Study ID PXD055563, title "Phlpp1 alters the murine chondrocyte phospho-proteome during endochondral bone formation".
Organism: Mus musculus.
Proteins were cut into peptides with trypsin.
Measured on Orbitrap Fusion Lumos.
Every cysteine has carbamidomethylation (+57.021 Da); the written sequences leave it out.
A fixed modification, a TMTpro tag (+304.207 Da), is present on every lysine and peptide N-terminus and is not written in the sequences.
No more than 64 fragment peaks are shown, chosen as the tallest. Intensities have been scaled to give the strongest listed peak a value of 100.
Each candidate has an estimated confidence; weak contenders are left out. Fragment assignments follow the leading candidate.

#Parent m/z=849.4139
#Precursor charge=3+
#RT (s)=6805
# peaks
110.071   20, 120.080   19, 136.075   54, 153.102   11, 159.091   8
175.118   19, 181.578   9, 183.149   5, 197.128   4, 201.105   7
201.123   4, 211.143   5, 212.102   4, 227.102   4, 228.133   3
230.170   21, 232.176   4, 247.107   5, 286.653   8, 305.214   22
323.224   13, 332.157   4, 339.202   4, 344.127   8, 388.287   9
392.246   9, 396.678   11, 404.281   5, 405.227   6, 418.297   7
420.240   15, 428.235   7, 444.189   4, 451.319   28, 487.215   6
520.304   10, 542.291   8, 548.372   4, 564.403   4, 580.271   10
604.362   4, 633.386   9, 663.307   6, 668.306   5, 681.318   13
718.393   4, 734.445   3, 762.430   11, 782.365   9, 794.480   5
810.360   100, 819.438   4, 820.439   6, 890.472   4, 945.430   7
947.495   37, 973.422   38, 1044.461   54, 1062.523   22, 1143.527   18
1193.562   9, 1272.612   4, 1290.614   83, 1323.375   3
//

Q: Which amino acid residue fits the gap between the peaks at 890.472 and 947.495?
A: The difference is 57.023, which corresponds to glycine (G), residue mass 57.021.

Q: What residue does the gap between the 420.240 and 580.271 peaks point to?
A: Subtraction gives 160.031, which matches the residue mass of cysteine (C) with carbamidomethylation (160.031).

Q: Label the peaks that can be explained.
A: 175.118 y1, 405.227 y3, 718.393 y6, 819.438 y7, 890.472 y8, 947.495 y9, 1062.523 y10, 1193.562 y11, 1290.614 y12, 420.240 b1, 580.271 b2, 681.318 b3, 810.360 b4, 973.422 b5, 1044.461 b6, 1143.527 b7, 1272.612 y12-H2O, 663.307 b3-H2O, 392.246 a1, 782.365 a4, 945.430 a5, 183.149 internal-LP-CO, 211.143 internal-LP, 344.127 internal-PMD, 136.075 imm. Y, 305.214 whole tag

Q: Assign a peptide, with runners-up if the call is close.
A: DCTEYAVLPMDGATLAEVMR [99%]

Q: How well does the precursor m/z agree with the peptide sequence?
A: Since the calculated m/z is 849.4135, the error works out to +0.5 ppm.

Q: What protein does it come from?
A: Clustered mitochondria protein homolog (Cluh, Q5SW19), residues 763 to 782.

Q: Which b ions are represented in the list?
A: b1, b2, b3, b4, b5, b6 and b7.

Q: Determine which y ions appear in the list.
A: y1, y3, y6, y7, y8, y9, y10, y11 and y12.